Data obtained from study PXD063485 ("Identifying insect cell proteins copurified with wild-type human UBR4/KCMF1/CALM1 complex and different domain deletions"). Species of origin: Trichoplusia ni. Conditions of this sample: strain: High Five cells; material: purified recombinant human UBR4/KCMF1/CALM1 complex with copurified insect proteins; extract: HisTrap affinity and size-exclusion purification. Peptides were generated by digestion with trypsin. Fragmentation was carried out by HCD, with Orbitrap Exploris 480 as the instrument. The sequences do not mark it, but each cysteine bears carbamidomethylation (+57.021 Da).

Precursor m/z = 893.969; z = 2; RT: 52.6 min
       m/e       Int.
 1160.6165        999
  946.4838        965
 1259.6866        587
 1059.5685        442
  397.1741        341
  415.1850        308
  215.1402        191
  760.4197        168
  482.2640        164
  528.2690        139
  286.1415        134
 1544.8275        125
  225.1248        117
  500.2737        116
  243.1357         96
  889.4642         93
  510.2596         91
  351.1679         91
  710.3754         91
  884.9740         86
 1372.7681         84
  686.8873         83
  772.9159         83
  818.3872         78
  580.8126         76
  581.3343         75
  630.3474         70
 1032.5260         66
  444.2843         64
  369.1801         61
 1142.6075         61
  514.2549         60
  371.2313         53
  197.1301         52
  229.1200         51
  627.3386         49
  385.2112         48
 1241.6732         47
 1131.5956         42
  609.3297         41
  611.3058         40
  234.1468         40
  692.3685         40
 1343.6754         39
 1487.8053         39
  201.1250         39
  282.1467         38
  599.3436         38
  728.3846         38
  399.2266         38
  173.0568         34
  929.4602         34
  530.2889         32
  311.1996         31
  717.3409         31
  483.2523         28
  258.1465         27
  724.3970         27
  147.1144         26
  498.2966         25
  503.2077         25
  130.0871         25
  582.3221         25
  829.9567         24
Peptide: ELGDIVTIGECRPLSK (secure, 99%)
PTMs: only the fixed ones
Formula: C76H131N21O26S
Explained intensity: 87%
Bonds covered: 12 of 15
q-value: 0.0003
Specificity: one end was not made by the enzyme
Order not shown by the fragments: E1-L2, C11-R12, P13-L14
Marked peaks: 147.1144 [y1], 234.1468 [y2], 444.2843 [y4], 760.4197 [y6], 889.4642 [y7], 946.4838 [y8], 1059.5685 [y9], 530.2889 [y9++], 1160.6165 [y10], 580.8126 [y10++], 1259.6866 [y11], 630.3474 [y11++], 1372.7681 [y12], 686.8873 [y12++], 1487.8053 [y13], 1544.8275 [y14], 772.9159 [y14++], 243.1357 [b2], 415.1850 [b4], 528.2690 [b5], 627.3386 [b6], 728.3846 [b7], 1343.6754 [b12], 130.0871 [y1-NH3], 929.4602 [y8-NH3], 1142.6075 [y10-H2O], 1241.6732 [y11-H2O], 225.1248 [b2-H2O], 282.1467 [b3-H2O], 397.1741 [b4-H2O], 510.2596 [b5-H2O], 609.3297 [b6-H2O], 710.3754 [b7-H2O], 215.1402 [a2], 500.2737 [a5], 599.3436 [a6], 884.9740 [precursor-H2O++], 173.0568 [internal GD], 201.1250 [internal VT], 229.1200 [internal DI], 286.1415 [internal LGD], 371.2313 [internal VTIG], 385.2112 [internal GDIV], 399.2266 [internal LGDI], 503.2077 [internal GECR]